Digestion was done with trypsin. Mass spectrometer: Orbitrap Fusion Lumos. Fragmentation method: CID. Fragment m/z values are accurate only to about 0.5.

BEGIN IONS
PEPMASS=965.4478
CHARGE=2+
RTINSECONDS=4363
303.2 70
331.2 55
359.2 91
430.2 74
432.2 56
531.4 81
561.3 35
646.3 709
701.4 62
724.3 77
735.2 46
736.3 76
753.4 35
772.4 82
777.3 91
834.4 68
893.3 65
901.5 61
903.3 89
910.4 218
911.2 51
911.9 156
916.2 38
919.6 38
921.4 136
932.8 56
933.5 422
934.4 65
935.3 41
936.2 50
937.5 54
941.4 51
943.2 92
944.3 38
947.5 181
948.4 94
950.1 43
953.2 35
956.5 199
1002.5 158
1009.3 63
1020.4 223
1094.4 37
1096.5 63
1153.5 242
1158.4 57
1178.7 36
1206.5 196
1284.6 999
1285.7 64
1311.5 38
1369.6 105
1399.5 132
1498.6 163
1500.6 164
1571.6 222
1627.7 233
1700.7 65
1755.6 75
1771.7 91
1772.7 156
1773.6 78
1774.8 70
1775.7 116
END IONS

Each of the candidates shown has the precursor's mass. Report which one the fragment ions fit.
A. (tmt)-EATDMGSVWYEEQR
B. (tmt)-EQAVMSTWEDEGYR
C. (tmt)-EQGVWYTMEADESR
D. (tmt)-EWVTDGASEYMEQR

Candidate A: (tmt)-EATDMGSVWYEEQR. Looking at matched b and y ions, we get 25 for A, 3 for B, 3 for C and 7 for D.

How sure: confident
Interpreted peaks:
303.2	y2
331.2	a1
359.2	b1
430.2	b2
432.2	y3
531.4	b3
561.3	y4
646.3	b4
724.3	y5
777.3	b5
834.4	b6
903.3	b7-H2O
910.4	y6
911.2	y6 isotope
921.4	b7
956.5	precursor-H2O^2+
1002.5	b8-H2O
1009.3	y7
1020.4	b8
1096.5	y8
1153.5	y9
1206.5	b9
1284.6	y10
1285.7	y10 isotope
1369.6	b10
1399.5	y11
1498.6	b11
1500.6	y12
1571.6	y13
1627.7	b12
1755.6	b13